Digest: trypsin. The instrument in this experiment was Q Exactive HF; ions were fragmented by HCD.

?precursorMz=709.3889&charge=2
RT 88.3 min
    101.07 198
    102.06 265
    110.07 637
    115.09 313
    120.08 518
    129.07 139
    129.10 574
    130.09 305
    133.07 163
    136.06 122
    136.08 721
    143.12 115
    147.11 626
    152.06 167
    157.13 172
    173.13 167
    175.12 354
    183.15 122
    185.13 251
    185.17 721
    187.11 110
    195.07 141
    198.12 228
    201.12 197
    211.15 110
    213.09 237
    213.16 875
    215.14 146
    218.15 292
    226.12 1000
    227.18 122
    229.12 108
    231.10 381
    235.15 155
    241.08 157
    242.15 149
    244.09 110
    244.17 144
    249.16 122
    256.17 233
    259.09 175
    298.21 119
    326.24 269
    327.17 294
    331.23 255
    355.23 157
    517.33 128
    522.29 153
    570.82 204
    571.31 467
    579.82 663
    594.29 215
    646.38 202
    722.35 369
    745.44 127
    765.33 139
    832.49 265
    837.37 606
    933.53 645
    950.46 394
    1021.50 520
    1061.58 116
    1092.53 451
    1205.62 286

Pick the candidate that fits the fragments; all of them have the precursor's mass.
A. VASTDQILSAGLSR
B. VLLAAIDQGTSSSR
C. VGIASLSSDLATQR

It is B, VLLAAIDQGTSSSR.

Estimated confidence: 0.99
Peak labels: Q immonium = 101.07 | y1 = 175.12 | a2 = 185.17 | b2 = 213.16 | internal LAA = 256.17 | internal LLA = 298.21 | b3 = 326.24 | y6 = 594.29 | y7 = 722.35 | y8 = 837.37 | y9 = 950.46 | y10 = 1021.50 | y11 = 1092.53 | y12 = 1205.62